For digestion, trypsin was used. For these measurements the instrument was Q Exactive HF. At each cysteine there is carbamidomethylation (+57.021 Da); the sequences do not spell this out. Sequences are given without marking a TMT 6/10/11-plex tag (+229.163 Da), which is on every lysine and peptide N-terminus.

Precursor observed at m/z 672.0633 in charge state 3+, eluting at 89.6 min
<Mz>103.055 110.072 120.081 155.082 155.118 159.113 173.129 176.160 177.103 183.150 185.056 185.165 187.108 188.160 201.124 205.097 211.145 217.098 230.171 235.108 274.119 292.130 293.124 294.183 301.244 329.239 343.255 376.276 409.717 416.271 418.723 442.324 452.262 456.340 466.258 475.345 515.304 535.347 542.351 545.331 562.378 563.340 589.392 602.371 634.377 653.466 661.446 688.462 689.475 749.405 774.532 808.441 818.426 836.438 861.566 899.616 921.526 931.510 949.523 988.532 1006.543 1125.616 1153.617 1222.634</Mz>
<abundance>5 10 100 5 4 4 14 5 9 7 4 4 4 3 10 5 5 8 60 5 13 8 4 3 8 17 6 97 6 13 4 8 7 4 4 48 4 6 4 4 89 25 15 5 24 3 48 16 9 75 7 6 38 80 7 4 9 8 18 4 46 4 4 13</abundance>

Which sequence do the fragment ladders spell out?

The uncharged mass of the precursor at m/z 672.0633 (3+) is 2013.168 Da.

Series: y; read from: C-terminus; start: water plus a proton (19.018):
y1 376.276: +357.258 = K(+229.16)
y2 475.345: +99.069 = V
y3 562.378: +87.033 = S
y4 661.446: +99.068 = V
y5 774.532: +113.086 = L/I
y6 861.566: +87.034 = S
MH+ exceeds the last y ion by 1152.61, corresponding to a gap that this step does not resolve

b ions in order from the N-terminus, measured from a proton (1.007):
b1 329.239: +328.232 = V with the terminal +229.16
b2 416.271: +87.032 = S
b3 563.340: +147.069 = F
b4 634.377: +71.037 = A
b5 749.405: +115.028 = D
b6 836.438: +87.033 = S
b7 949.523: +113.085 = L/I
b8 1006.543: +57.020 = G
b9 1153.617: +147.074 = F

So the match is VSFADSLGFSLVSVK, and its mass works out to 2013.155 Da. These steps cannot tell L from I.

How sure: near certain
Peak identities: immonium F at 120.081, internal-VS-CO at 159.113, internal-SL-CO at 173.129, internal-GF-CO at 177.103, internal-VS at 187.108, internal-SL at 201.124, internal-GF at 205.097, internal-SF-H2O at 217.098, cleaved tag at 230.171, internal-SF at 235.108, internal-GFS-H2O at 274.119, internal-GFS at 292.130, a(1) at 301.244, b(1) at 329.239, y(1) at 376.276, b(2) at 416.271, y(2) at 475.345, a(3) at 535.347, b(3)-H2O at 545.331, y(3) at 562.378, b(3) at 563.340, b(4) at 634.377, y(4) at 661.446, b(5) at 749.405, y(5) at 774.532, a(6) at 808.441, b(6)-H2O at 818.426, b(6) at 836.438, y(6) at 861.566, a(7) at 921.526, b(7)-H2O at 931.510, b(7) at 949.523, b(8)-H2O at 988.532, b(8) at 1006.543, a(9) at 1125.616, b(9) at 1153.617, b(10)-H2O at 1222.634